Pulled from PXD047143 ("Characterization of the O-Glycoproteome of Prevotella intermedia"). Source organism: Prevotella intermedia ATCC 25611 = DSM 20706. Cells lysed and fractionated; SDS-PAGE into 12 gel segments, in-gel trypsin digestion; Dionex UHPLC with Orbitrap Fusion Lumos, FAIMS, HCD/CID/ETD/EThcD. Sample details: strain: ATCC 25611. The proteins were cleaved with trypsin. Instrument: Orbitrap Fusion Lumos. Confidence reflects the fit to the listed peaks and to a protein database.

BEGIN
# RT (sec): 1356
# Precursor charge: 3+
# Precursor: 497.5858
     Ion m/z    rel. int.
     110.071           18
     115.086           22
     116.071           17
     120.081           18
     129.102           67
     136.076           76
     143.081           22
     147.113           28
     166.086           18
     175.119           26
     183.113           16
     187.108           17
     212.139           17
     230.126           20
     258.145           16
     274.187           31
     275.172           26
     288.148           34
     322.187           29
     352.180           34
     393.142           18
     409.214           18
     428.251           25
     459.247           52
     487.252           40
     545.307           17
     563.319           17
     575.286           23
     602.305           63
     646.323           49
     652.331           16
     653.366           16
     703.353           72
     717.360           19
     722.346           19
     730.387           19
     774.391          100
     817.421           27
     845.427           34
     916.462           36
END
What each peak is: 175.119 (y1) | 322.187 (y2) | 459.247 (y3) | 230.126 (y3^2+) | 602.305 (y4) | 703.353 (y5) | 352.180 (y5^2+) | 774.391 (y6) | 845.427 (y7) | 916.462 (y8) | 428.251 (b4) | 575.286 (b5) | 288.148 (b5^2+) | 646.323 (b6) | 717.360 (b7) | 183.113 (b2-NH3) | 653.366 (b7-CH4SO) | 115.086 (internal AA-CO) | 143.081 (internal AA) | 110.071 (immonium H) | 120.081 (immonium F)
Top hit: KAEVM[Oxidation]AAATE[Methyl]HFR
Est. probability: 0.90
Formula: C64H103N19O20S | Matched intensity: 59% | Bond coverage: 9 of 12 | Stretches of unproven order: K1-V4